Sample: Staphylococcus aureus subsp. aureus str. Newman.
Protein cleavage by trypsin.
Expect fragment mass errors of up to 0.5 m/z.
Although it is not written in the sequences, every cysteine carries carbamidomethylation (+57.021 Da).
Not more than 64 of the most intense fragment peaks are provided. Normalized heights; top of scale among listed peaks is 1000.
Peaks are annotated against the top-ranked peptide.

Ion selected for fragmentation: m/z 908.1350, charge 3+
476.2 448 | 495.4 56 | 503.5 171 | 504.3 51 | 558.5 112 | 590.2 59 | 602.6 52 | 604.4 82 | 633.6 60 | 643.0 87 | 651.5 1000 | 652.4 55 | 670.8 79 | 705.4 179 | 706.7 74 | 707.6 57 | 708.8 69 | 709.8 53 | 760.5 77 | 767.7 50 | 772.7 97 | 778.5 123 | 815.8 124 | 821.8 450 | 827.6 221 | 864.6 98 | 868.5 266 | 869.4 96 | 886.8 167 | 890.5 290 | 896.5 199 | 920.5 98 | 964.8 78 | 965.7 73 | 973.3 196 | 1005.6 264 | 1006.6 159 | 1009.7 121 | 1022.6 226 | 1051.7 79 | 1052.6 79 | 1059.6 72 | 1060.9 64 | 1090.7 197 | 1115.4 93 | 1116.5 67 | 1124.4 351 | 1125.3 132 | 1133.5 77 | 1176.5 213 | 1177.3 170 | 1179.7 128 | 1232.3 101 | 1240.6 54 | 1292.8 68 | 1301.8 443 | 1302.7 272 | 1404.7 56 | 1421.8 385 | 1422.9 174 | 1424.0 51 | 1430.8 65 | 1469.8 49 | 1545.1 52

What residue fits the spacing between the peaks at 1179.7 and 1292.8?
The distance between the peaks is 113.1, which fits the residue mass of leucine or isoleucine (L/I), 113.1.

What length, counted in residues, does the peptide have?
Number of residues: 24.

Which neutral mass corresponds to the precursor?
That works out to 2721.383 Da: (m/z − 1.00728) × 3.

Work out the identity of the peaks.
476.2 = y4, 604.4 = y5, 705.4 = y6, 868.5 = y7, 1005.6 = y8, 503.5 = y8²⁺, 1301.8 = y11, 1430.8 = y12, 772.7 = y13²⁺, 973.3 = y17²⁺, 1022.6 = y18²⁺, 1090.7 = y19²⁺, 1176.5 = y21²⁺, 1240.6 = y22²⁺, 778.5 = b7, 1051.7 = b10, 1179.7 = b11, 1292.8 = b12, 1421.8 = b13, 1009.7 = b18²⁺, 1124.4 = b20²⁺, 651.5 = y11²⁺ or a6, 827.6 = y14-H2O²⁺ or y22³⁺, 869.4 = y7 M+1, 1006.6 = y8 M+1, 1302.7 = y11 M+1, 1422.9 = b13 M+1

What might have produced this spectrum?
LEQGDK[+8.0142]VTATQIEPAQHYTQPPPR[+10.0083]
P(correct): 99%

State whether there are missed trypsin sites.
Zero missed sites.

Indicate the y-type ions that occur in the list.
y4, y5, y6, y7, y8, y11, y12, y13, y17, y18, y19, y21 and y22.

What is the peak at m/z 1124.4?
The peak at m/z 1124.4 is b20²⁺: the first 20 residues (LEQGDKVTATQIEPAQHYTQ), charge 2+.